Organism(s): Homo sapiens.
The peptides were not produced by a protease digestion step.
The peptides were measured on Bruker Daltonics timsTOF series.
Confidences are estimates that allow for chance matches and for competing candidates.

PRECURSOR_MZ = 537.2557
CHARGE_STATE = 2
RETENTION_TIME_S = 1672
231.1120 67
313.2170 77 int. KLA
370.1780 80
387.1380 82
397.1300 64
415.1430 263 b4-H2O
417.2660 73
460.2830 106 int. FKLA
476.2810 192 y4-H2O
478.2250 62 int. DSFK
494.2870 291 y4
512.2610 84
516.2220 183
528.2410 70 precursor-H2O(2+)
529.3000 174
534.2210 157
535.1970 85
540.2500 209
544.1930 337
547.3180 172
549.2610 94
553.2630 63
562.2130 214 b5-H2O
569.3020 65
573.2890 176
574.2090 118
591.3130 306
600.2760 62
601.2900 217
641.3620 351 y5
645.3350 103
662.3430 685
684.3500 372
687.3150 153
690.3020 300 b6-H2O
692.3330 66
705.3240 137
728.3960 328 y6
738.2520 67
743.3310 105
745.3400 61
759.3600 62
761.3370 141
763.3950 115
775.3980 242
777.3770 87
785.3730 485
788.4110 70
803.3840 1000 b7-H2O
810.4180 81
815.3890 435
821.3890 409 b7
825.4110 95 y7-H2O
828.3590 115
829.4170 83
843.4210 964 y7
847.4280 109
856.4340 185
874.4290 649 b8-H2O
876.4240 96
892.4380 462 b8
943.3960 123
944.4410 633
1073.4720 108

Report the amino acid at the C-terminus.
It is tyrosine (Y).

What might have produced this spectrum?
{"ETDSFKLAY": "very strong, 99%"}